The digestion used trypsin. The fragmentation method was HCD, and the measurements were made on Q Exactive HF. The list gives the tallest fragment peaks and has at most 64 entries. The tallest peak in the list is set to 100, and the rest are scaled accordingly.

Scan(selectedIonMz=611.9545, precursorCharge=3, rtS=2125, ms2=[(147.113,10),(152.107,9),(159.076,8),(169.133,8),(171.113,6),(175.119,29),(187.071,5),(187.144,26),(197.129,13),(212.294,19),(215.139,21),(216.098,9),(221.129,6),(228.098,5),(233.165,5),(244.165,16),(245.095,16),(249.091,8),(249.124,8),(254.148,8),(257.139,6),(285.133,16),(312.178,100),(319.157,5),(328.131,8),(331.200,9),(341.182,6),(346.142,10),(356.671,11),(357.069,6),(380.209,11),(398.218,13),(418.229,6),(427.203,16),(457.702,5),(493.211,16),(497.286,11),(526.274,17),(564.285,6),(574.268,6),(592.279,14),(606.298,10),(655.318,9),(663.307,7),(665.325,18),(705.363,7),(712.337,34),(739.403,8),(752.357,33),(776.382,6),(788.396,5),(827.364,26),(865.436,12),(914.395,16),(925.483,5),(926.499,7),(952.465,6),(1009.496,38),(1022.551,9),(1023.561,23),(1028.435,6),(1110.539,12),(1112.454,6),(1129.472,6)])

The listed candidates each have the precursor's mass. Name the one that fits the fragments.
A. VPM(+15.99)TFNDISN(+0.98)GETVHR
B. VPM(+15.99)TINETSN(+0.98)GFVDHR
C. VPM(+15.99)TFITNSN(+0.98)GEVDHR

C, peptide VPM(+15.99)TFITNSN(+0.98)GEVDHR.

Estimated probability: 99%
Annotation:
ion	m/z
y1	175.119
y2	312.178
y3	427.203
y4	526.274
y5	655.318
y6	712.337
y6^2	356.671
y7	827.364
y8	914.395
y8^2	457.702
y9	1028.435
b2	197.129
b5	592.279
b6	705.363
y5-H2O^2	319.157
y10-NH3	1112.454
b5-H2O	574.268
b7-H2O	788.396
a2	169.133
a5	564.285
internal GE-CO	159.076
internal GE	187.071
internal IT-CO	187.144
internal IT	215.139
internal TN	216.098
internal TF-CO	221.129
internal PM(+15.99)	245.095
internal M(+15.99)T	249.091
internal TF	249.124
internal PM(+15.99)T-H2O	328.131
internal PM(+15.99)T	346.142
internal PM(+15.99)TF	493.211
internal PM(+15.99)TFI	606.298